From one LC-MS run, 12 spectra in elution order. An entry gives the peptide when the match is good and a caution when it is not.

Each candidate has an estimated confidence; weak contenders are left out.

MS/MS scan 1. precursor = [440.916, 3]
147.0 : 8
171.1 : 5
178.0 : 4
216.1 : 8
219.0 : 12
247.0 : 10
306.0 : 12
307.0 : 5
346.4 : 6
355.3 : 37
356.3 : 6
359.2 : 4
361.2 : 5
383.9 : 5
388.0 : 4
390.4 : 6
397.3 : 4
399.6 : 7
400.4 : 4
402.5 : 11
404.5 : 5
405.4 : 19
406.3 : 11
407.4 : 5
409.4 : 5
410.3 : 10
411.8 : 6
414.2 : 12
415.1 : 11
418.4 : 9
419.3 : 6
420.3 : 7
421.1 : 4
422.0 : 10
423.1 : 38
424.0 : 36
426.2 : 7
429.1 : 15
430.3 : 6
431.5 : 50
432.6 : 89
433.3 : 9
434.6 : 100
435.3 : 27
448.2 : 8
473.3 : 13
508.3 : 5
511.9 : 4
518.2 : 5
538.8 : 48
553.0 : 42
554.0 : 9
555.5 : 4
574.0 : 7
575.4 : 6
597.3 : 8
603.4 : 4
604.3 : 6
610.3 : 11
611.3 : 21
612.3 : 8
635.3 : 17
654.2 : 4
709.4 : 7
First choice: ATRPLAVYSVDK selected as M+1 (prob. 98%)
Chemical formula: C59H98N16O18; Monoisotopic mass: 1318.7245 Da; Neutral mass: 1319.726 Da (M+1 peak); Stretches of unproven order: A1-P4, L5-A6, V10-D11
Marked peaks:
- y1 +K, 147.0
- y3 +VD, 361.2
- y4 +S, 448.2
- y5 +Y, 611.3
- b4, 426.2
- b6 +LA, 610.3
- b7 +V, 709.4
- b7++, 355.3
- b6++ or y5++, 306.0
- precursor-H2O+++, 434.6
- y5 M+1, 612.3

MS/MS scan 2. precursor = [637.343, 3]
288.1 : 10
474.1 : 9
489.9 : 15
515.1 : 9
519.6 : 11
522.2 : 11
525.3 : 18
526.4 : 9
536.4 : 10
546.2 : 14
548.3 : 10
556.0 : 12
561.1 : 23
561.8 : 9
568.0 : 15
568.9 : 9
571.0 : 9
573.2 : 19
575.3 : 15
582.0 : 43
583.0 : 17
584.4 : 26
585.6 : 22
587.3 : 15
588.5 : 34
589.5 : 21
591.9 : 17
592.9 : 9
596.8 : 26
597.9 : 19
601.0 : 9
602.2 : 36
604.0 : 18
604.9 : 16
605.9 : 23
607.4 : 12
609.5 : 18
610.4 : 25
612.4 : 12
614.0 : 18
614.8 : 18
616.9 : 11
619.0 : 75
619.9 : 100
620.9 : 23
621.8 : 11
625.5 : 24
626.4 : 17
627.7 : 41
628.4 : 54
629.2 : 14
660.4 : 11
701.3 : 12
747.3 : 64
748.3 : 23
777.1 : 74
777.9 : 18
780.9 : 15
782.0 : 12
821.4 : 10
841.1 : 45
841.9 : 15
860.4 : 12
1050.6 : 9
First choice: VEKPRPEAAAISENEIR selected as M+1 (prob. 99%)
Chemical formula: C81H137N25O28; Monoisotopic mass: 1908.0065 Da; Neutral mass: 1909.007 Da (M+1 peak); Stretches of unproven order: V1-E2, P4-R5, E7-A9, E13-E15, I16-R17
Marked peaks:
- y2 +IR, 288.1
- y5 +ENE, 660.4
- y6 +S, 747.3
- y7 +I, 860.4
- y11++, 602.2
- y14++ +PRP, 777.1
- y15++ +K, 841.1
- b5, 610.4
- b9++, 489.9
- b10++ +A, 525.3
- b11++ +I, 582.0
- b12++ +S, 625.5
- y6 M+1, 748.3

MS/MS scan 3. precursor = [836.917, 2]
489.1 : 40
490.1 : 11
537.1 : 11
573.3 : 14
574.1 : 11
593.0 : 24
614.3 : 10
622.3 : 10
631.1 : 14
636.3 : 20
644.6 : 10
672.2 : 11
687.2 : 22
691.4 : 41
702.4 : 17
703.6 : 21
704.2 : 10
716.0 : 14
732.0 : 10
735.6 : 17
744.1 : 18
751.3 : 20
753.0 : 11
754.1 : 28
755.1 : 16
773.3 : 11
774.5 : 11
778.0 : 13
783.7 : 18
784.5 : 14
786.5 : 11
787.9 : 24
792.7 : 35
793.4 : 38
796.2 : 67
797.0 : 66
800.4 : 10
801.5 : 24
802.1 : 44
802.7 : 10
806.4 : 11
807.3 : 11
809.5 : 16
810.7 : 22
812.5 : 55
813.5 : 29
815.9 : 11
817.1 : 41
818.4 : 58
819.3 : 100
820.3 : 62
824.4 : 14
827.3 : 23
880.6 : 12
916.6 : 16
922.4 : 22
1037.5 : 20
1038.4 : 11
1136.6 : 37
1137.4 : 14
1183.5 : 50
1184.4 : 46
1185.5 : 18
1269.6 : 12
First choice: SVGGHVVDGYGAGIEGAK (prob. 90%)
Chemical formula: C72H113N21O25; Monoisotopic mass: 1671.8216 Da; Neutral mass: 1671.819 Da; Stretches of unproven order: G3-V6, G9-Y10, G11-I14, E15-K18
Marked peaks:
- y8, 702.4
- y10 +GY, 922.4
- y11 +D, 1037.5
- y12 +V, 1136.6
- y16++, 744.1
- y17++ +V, 793.4
- b6, 537.1
- b7 +V, 636.3
- b8 +D, 751.3
- b14, 1269.6
- y11 M+1, 1038.4
- y12 M+1, 1137.4

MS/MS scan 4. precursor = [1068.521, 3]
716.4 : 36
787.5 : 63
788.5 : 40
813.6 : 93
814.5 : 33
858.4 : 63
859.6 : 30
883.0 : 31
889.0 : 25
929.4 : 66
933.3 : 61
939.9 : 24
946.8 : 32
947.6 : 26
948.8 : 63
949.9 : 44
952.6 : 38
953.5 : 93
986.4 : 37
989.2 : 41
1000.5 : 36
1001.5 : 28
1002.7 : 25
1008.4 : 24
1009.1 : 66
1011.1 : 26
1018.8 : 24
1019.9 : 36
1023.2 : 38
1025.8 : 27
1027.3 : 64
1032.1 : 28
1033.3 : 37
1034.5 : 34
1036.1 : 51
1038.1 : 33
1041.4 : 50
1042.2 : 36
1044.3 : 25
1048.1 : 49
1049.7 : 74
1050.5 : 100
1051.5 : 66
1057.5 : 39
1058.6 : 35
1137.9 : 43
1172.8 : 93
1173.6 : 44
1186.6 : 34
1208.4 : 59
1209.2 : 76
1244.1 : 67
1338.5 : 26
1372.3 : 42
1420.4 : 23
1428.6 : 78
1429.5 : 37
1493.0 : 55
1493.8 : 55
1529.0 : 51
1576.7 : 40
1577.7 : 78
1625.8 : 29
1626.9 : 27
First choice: RVNEFGFGGEDEPAAPQTLEGAAAAQQIEAK selected as M+2 (prob. 45%) or RVN[+0.9840]EFGFGGEDEPAAPQTLEGAAAAQQIEAK selected as M+1 (prob. 40%)
Deamidation and a 13C precursor both add about 1 Da.
Neutral mass: 3202.541 Da (M+2 peak)
Marked peaks (first sequence):
- y6, 716.4
- y7 +A, 787.5
- y8 +A, 858.4
- y9 +A, 929.4
- y10 +A, 1000.5
- y11 +G, 1057.5
- y12 +E, 1186.6
- y16, 1625.8
- y16++, 813.6
- y19++ +PAA, 933.3
- b15, 1576.7
- b19++, 1008.4
- b23++, 1172.8
- b28++, 1428.6
- b29++ +E, 1493.0
- b11 or b24++, 1208.4
- y7 M+1, 788.5
- y8 M+1, 859.6
- y10 M+1, 1001.5
- y16 M+1, 1626.9

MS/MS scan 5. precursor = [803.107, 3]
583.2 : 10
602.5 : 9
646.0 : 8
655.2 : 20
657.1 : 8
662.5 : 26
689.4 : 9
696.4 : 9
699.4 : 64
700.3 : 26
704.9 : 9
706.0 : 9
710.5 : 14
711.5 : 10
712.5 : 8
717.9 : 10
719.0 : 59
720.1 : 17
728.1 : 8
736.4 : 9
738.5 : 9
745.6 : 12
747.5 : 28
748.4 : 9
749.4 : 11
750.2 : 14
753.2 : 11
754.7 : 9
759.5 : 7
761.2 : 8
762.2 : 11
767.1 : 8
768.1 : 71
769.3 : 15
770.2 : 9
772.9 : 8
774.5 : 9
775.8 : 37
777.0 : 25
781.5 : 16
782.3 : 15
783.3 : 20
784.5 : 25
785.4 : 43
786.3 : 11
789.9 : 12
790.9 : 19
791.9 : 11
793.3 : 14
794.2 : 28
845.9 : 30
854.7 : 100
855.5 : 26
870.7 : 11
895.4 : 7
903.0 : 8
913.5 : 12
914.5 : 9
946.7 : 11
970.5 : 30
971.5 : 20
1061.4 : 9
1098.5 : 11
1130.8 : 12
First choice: GAATYVLHTALGPALGLTPSPEAAK selected as M+1 (prob. 90%)
Chemical formula: C109H176N28O33; Monoisotopic mass: 2405.2955 Da; Neutral mass: 2406.299 Da (M+1 peak); Stretches of unproven order: G1-L11, G12-A14, L17-T18, P21-K25
Marked peaks:
- y7, 699.4
- y9 +LT, 913.5
- y10 +G, 970.5
- y14++, 655.2
- b11, 1098.5
- b14++ +GPA, 662.5
- b15++ +L, 719.0
- b18++ +GLT, 854.7
- b19++ +P, 903.0
- b20++ +S, 946.7
- y9-H2O, 895.4
- b24++ or y23-H2O++, 1130.8
- y7 M+1, 700.3
- y10 M+1, 971.5

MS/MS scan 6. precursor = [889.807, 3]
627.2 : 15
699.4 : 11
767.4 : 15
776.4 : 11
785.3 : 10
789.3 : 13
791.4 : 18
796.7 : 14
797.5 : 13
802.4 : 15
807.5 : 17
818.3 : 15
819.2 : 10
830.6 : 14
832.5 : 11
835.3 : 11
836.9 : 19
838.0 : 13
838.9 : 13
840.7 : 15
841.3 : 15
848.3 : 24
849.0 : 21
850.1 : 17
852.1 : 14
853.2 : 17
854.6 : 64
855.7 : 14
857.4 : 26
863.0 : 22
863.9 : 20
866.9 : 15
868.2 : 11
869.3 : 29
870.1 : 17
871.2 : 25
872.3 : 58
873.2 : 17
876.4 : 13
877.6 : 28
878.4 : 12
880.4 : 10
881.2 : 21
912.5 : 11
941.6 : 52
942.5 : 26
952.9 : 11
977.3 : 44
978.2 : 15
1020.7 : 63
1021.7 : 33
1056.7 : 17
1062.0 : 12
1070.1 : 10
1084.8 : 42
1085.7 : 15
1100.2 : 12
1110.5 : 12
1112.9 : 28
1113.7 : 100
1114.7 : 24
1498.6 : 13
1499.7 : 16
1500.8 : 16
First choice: ITNIGGASAPSQLVATLTGHYGPVWR selected as M+1 (prob. 60%) or none of these (prob. 40%)
Neutral mass: 2666.399 Da (M+1 peak)
Marked peaks:
- y17++, 941.6
- y18++ +A, 977.3
- y19++ +S, 1020.7
- y21++ +GA, 1084.8
- b7, 627.2
- b9-H2O, 767.4
- b9 or y14++, 785.3

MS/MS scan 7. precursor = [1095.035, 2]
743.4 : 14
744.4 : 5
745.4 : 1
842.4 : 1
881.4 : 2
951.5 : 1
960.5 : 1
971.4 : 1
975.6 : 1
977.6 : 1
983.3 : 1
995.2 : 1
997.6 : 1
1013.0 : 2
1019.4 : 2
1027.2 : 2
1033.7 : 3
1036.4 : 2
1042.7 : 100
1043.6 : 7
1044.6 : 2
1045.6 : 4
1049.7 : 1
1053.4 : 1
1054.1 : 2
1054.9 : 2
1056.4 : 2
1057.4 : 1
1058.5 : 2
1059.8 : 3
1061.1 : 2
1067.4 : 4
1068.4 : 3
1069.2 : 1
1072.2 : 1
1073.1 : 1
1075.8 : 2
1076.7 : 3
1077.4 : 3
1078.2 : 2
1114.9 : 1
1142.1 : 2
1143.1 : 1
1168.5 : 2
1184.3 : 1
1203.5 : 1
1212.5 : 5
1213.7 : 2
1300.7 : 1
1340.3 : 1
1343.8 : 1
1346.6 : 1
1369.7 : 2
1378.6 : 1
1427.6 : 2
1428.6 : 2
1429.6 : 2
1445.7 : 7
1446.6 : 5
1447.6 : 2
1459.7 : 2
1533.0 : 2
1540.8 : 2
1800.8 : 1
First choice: SLADLMQESNQEVPAWLTR selected as M+1 (prob. 35%) or SIADLMQESNQEVPAWLTR selected as M+1 (prob. 35%) or none of these (prob. 30%)
These differ only by I and L, which have the same mass.
Neutral mass: 2188.055 Da (M+1 peak)
Marked peaks (first sequence):
- y6, 743.4
- b13, 1445.7
- y13-NH3, 1540.8
- b13-NH3, 1428.6
- y6 M+1, 744.4
- b13-NH3 M+1, 1429.6
- b13 M+1, 1446.6

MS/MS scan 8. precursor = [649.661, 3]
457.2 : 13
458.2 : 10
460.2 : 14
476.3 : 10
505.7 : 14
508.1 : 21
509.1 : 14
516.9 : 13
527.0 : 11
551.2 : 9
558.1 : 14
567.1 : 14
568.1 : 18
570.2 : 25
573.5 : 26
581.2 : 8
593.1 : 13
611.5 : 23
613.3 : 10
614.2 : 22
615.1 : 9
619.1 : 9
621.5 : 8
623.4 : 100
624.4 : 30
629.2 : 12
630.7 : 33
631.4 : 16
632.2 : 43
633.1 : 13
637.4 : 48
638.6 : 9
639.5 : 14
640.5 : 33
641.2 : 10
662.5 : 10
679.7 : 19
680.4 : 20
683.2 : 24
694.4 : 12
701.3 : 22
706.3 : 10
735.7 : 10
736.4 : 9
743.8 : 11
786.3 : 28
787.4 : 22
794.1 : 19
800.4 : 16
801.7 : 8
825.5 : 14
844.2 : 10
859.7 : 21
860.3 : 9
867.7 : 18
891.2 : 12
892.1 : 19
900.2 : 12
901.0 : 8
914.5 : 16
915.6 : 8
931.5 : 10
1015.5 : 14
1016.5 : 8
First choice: EVMDLIMVTQYFDTIK selected as M+1 (prob. 99%)
Chemical formula: C88H140N18O27S2; Monoisotopic mass: 1944.9577 Da; Neutral mass: 1945.961 Da (M+1 peak); Stretches of unproven order: E1-V2, D4-I6, M7-V8, D13-K16
Marked peaks:
- y4, 476.3
- y5 +F, 623.4
- y6 +Y, 786.3
- y7 +Q, 914.5
- y8 +T, 1015.5
- y13++, 794.1
- y14++ +M, 859.7
- b6, 701.3
- b8 +MV, 931.5
- b9++ +T, 516.9
- b11++ +QY, 662.5
- y5 M+1, 624.4
- y7 M+1, 915.6
- y8 M+1, 1016.5

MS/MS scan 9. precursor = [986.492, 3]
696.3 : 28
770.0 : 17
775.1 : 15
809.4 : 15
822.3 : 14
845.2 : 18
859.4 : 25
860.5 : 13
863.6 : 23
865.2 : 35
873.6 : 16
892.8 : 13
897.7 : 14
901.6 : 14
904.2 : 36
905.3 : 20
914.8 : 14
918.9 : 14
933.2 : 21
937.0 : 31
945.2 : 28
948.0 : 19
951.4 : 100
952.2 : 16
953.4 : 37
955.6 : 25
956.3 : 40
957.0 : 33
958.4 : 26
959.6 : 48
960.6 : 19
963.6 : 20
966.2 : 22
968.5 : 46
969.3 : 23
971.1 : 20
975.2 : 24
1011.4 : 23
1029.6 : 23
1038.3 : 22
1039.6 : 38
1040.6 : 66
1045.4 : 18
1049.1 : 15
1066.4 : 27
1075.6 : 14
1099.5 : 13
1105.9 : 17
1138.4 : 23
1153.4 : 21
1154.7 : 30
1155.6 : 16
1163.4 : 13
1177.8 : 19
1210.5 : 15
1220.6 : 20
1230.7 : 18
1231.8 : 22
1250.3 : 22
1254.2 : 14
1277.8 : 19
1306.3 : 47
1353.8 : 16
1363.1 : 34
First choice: IMQQTDEDHTLTQLANAWLDIAVGGSK selected as M+2 (prob. 25%) or GLNGVPDIVEC[+57.0215]SYVQSTVTELPFFASK (prob. 10%) or none of these (prob. 65%)
The evidence is split between these peptides.
Neutral mass: 2956.454 Da (M+2 peak)
Marked peaks (first sequence):
- y9, 859.4
- y10 +W, 1045.4
- y12 +NA, 1230.7
- y22++, 1177.8
- b15++, 863.6
- b17++ +NA, 956.3
- b18++ +W, 1049.1
- b20++ +LD, 1163.4
- y9 M+1, 860.5

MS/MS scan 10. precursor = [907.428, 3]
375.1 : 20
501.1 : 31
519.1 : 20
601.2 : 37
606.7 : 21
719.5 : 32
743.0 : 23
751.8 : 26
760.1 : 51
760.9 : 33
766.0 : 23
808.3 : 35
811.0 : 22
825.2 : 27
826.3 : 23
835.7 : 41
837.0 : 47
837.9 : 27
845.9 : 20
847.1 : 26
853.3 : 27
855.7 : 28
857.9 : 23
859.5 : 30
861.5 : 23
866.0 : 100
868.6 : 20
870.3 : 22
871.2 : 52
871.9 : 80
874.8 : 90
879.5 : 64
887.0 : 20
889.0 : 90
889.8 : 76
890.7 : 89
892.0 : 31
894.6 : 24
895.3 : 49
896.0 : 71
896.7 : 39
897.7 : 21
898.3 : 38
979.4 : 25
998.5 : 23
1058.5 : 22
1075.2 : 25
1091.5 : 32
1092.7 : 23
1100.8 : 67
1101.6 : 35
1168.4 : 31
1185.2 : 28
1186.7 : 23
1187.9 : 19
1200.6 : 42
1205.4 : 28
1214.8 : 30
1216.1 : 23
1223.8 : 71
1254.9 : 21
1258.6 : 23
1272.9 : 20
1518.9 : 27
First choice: DQC[+57.0215]C[+57.0215]PLLQGLADLDAAVC[+57.0215]LC[+57.0215]TAVR selected as M+1 (prob. 90%)
Chemical formula: C111H187N33O38S4; Monoisotopic mass: 2718.2598 Da; Neutral mass: 2719.262 Da (M+1 peak); Stretches of unproven order: D1-Q8, G9-L13, D14-A15, L19-A22
Marked peaks:
- y6, 719.5
- y7 +C[+57.0215], 879.5
- y16++, 853.3
- b13++, 743.0
- b15++ +DA, 835.7
- b16++ +A, 871.9
- b22++, 1223.8
- b23++ +V, 1272.9
- y7-H2O, 861.5
- b7-NH3, 870.3
- b8-NH3, 998.5
- b22-H2O++, 1214.8

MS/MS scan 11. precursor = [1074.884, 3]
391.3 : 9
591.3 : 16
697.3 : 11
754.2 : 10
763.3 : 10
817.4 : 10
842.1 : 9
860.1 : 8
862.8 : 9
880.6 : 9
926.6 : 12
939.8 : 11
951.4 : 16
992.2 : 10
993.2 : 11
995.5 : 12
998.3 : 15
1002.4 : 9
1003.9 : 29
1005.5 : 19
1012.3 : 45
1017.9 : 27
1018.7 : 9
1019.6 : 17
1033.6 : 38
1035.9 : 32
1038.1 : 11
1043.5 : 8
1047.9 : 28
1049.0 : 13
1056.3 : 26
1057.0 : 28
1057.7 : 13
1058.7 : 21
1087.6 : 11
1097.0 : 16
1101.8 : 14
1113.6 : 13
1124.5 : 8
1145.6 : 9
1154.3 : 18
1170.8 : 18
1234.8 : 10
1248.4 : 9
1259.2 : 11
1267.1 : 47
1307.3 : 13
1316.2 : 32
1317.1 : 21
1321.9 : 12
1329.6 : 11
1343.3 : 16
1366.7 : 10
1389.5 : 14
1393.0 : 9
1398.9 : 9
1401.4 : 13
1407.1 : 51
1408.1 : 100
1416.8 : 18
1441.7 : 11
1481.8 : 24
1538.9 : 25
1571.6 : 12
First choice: SLSDLAGGGSALGNEASTFLDIAAQNAVTVMLK selected as M+1 (prob. 90%)
Chemical formula: C138H229N37O49S; Monoisotopic mass: 3220.6286 Da; Neutral mass: 3221.630 Da (M+1 peak); Stretches of unproven order: S1-L12, G13-E15, A16-I22, A23-A27, L32-K33
Marked peaks:
- y3 +MLK, 391.3
- y5 +TV, 591.3
- y11, 1145.6
- y21++, 1097.0
- b15, 1329.6
- b27++, 1267.1
- b28++ +V, 1316.2
- b29++ +T, 1366.7
- b31++ +VM, 1481.8
- b28-H2O++, 1307.3
- b30-H2O++, 1407.1
- y15++ or a10, 817.4

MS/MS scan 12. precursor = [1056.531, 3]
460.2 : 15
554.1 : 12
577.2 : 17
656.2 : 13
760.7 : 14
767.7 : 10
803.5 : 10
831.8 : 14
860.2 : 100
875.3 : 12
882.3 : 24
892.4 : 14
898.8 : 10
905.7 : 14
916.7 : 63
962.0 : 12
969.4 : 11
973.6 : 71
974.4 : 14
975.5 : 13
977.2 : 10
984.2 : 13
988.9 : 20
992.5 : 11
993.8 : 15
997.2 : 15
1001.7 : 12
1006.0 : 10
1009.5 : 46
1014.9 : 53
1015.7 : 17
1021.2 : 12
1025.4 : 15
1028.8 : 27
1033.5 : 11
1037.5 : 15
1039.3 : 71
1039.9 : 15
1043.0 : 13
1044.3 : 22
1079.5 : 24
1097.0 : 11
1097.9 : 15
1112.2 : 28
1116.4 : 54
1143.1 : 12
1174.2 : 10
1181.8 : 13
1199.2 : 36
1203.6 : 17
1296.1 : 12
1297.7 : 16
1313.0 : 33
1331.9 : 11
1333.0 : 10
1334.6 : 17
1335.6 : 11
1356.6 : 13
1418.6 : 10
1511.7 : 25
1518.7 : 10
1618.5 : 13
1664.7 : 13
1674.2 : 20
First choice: PAPGAAPDEVAGGLMEIAAIYEALGDLDEALK (prob. 90%)
Chemical formula: C140H223N33O48S; Monoisotopic mass: 3166.5744 Da; Neutral mass: 3166.571 Da; Stretches of unproven order: P1-E9, V10-A11, E16-I20, Y21-E22, L24-G25, D26-D28, E29-L31
Marked peaks:
- y4, 460.2
- y7 +DLD, 803.5
- y9 +LG, 973.6
- y10 +A, 1044.3
- y19++, 1039.3
- y21++ +GG, 1097.0
- y23++ +VA, 1181.8
- b12, 1033.5
- b14 +GL, 1203.6
- b15 +M, 1334.6
- b20++, 916.7
- b23++ +YEA, 1097.9
- b31++, 1511.7
- b25-H2O++, 1174.2
- y8 or b19++, 860.2
- y9 M+1, 974.4
- b15 M+1, 1335.6

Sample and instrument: enzyme=trypsin. Fragmentation was done with CID. Fragment tolerance: 0.5 m/z.